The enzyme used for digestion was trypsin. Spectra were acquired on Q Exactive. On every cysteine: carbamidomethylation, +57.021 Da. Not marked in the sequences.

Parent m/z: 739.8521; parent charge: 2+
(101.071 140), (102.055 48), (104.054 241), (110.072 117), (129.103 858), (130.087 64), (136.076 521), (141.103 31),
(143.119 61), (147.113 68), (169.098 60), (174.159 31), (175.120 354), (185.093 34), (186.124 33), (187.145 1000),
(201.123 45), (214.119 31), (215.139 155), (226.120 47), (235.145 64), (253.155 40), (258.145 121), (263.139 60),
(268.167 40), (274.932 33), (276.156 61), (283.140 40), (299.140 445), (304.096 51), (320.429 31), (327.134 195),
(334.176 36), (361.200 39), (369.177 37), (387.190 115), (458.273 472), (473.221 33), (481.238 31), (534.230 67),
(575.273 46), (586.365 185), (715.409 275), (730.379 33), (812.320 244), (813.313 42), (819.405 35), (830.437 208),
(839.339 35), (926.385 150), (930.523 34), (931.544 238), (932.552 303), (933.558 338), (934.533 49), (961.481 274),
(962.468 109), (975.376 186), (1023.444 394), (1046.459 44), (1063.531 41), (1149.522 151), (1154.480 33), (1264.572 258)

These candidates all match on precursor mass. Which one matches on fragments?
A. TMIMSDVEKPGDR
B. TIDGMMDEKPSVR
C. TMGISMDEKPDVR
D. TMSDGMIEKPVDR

Best fit: B
Matched b and y ion counts: 1 for A, 12 for B, 1 for C and 1 for D.

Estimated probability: 0.99
Assigned peaks: 187.145 -> a2 | 458.273 -> y4 | 175.120 -> y1 | 715.409 -> y6 | 961.481 -> y8 | 1264.572 -> y11 | 104.054 -> imm(M) | 830.437 -> y7 | 586.365 -> y5 | 215.139 -> b2 | 1149.522 -> y10 | 387.190 -> b4 | 304.096 -> internal DGM | 102.055 -> imm(E) | 575.273 -> y10(2+) | 369.177 -> b4-18 | 481.238 -> y8(2+)